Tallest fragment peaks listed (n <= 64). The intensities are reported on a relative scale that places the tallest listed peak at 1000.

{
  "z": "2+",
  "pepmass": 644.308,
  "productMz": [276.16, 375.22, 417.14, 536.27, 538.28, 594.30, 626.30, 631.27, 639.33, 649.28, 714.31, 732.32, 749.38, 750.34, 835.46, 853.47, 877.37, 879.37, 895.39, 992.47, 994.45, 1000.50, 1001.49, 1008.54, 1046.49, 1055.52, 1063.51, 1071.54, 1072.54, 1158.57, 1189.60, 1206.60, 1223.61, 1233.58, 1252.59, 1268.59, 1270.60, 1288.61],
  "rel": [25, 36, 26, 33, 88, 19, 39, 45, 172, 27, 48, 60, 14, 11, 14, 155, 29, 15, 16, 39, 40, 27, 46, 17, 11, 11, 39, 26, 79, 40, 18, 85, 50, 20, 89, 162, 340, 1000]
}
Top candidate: ESAM[+15.9949]K[+86.0368]TYVEK (prob. 90%)
Modified residues: oxidation on M4 and hydroxyisobutyrylation on K5
Formula: C55H90N12O21S
Theoretical neutral mass: 1286.6064 Da
Intensity explained: 28%
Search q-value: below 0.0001
Taxon: Mus musculus
Order not shown by the fragments: E9-K10
Annotation:
276.16  y2
375.22  y3
417.14  b4-H2O
536.27  y8++
538.28  y4
631.27  b5-H2O
639.33  y5
649.28  b5
732.32  b6-H2O
750.34  b6
835.46  y6-H2O
853.47  y6
895.39  b7-H2O
994.45  b8-H2O
1000.50  y7
1071.54  y8
1158.57  y9

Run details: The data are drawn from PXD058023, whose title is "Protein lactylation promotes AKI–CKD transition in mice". Organism of origin: Mus musculus. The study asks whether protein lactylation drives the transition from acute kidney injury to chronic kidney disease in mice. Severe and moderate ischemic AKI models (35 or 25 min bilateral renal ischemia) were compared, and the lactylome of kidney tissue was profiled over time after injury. The sample: material: kidney. Protease for the digest: trypsin. Data acquired on timsTOF Pro. Multiply charged fragments may be listed at their singly charged m/z, since the data were charge-deconvoluted.